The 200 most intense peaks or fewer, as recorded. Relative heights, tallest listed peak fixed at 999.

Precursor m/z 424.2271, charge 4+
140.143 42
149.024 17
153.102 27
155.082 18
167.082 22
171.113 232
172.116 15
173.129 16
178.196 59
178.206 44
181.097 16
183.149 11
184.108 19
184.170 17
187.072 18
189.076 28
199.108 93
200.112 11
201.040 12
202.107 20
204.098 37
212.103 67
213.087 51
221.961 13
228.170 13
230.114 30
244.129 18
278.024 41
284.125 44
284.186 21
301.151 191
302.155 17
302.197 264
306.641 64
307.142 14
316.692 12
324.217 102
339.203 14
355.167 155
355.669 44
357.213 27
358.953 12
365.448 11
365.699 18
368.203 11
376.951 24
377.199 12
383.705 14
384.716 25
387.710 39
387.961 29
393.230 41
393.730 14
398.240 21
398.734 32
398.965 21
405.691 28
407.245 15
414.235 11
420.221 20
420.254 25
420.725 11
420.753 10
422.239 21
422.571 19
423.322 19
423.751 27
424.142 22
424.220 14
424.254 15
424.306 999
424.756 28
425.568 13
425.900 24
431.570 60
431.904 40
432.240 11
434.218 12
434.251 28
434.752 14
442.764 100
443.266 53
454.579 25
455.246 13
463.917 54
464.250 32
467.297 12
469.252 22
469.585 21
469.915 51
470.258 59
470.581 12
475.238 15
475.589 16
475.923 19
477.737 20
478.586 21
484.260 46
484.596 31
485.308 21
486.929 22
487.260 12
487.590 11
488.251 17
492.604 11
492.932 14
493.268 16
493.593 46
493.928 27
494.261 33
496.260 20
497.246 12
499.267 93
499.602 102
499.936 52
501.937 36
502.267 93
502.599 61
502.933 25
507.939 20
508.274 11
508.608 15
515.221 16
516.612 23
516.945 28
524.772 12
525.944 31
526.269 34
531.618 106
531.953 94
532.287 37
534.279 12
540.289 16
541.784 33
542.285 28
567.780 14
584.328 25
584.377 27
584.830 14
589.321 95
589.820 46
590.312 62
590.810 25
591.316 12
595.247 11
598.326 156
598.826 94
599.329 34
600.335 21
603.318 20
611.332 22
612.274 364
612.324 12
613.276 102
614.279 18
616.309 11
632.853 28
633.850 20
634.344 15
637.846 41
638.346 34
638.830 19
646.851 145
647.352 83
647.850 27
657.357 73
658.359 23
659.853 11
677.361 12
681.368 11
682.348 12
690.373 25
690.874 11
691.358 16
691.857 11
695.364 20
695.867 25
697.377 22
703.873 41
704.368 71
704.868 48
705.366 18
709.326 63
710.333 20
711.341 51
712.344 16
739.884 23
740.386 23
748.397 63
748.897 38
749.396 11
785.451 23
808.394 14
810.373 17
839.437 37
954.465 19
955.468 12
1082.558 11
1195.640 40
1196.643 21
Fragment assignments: 204.10 = y2, 301.15 = y3, 414.24 = y4, 657.36 = y6, 785.45 = y7, 393.23 = y7^2, 442.76 = y8^2, 748.40 = y13^2, 499.27 = y13^3, 531.62 = y14^3, 398.97 = y14^4, 199.11 = b2, 810.37 = b7, 405.69 = b7^2, 697.38 = b12^2, 187.07 = y2-NH3, 284.13 = y3-NH3, 384.72 = y7-NH3^2, 434.25 = y8-NH3^2, 691.36 = y12-NH3^2, 739.88 = y13-NH3^2, 181.10 = b2-H2O, 567.78 = b10-H2O^2, 171.11 = a2, 357.21 = int(DKI), 368.20 = int(PNR), 485.31 = int(KDKI), 497.25 = int(PNRE), 515.22 = int(NRED), 612.27 = int(PNRED), 709.33 = int(PPNRED), 711.34 = int(PNREDV), 172.12 = a2 iso1, 200.11 = b2 iso1, 302.16 = y3 iso1, 393.73 = y7^2 iso1, 434.75 = y8-NH3^2 iso1, 443.27 = y8^2 iso1, 499.60 = y13^3 iso1, 499.94 = y13^3 iso2, 531.95 = y14^3 iso1, 532.29 = y14^3 iso2, 613.28 = int(PNRED) iso1, 614.28 = int(PNRED) iso2, 658.36 = y6 iso1, 691.86 = y12-NH3^2 iso1, 710.33 = int(PPNRED) iso1, 712.34 = int(PNREDV) iso1, 740.39 = y13-NH3^2 iso1, 748.90 = y13^2 iso1, 749.40 = y13^2 iso2
Top candidate: TPPNREDVKDKIPNA
Match probability: 99%
PTMs: none
Elemental formula: C72H120N22O25
Calculated monoisotopic mass: 1692.8795 Da
Cleavages seen: 8 of 14
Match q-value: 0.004

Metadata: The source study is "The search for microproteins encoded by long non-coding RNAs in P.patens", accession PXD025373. The sample was sourced from Physcomitrium patens. Peptidomic mass spectrometry of the moss Physcomitrella patens was used to validate translation of small open reading frames predicted in long non-coding RNAs. The sample: material: gametophore; extract: endogenous peptides. Which protease was used? None; the peptides were measured undigested. Instrument: Q Exactive HF (fragmentation by HCD).